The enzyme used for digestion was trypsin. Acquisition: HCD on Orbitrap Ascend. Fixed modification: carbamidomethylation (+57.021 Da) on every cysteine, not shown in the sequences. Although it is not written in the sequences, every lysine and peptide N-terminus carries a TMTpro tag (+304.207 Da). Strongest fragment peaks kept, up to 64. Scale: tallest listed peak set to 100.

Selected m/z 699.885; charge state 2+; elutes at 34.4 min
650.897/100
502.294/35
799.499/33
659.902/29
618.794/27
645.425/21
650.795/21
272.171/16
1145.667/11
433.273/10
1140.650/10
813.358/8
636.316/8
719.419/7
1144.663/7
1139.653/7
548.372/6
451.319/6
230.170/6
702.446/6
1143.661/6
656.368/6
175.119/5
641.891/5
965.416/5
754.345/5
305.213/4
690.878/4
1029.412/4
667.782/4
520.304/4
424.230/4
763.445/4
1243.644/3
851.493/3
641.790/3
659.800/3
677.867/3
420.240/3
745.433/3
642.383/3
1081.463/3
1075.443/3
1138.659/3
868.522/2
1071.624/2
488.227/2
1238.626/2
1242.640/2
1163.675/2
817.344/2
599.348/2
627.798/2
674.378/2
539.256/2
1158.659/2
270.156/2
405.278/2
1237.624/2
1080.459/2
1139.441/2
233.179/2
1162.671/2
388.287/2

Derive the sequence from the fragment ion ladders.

Converting the precursor at m/z 699.885 (2+) to neutral mass gives 1397.755 Da.

y ions read from the C-terminal end; the starting point is water plus a proton (19.018):
y1 451.319: +432.301 = K(+304.21)
y2 548.372: +97.053 = P
y3 645.425: +97.053 = P
y4 702.446: +57.021 = G
y5 799.499: +97.053 = P
What remains between the final y ion and the whole peptide (MH+)? 599.26 = a stretch of undetermined residues

Stepping through the b ions from the N-terminus, beginning from a proton (1.007):
b1 433.273: +432.266 = Q with the terminal +304.21
b ion 754.345: +321.072 = a stretch of undetermined residues
Delta mass, final b ion to full peptide (MH+ minus water): 626.41 = a stretch of undetermined residues

b 433.273 plus y 799.499 differs from the neutral mass plus two protons by 167.00 = S(+79.97)

The match is the peptide QS[+79.9663]PGPPK. Its calculated mass is 1397.757 Da.

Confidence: very strong, 99%
Fragment annotation: {"precursor-H3PO4^2": 650.897, "b2-H3PO4": 502.294, "y5": 799.499, "y3": 645.425, "b1": 433.273, "y2": 548.372, "y1": 451.319, "y4": 702.446, "b4-H3PO4": 656.368, "b4": 754.345, "intact tag": 305.213, "precursor-H2O^2": 690.878, "y6-H3PO4": 868.522, "b3-H3PO4": 599.348, "a1": 405.278}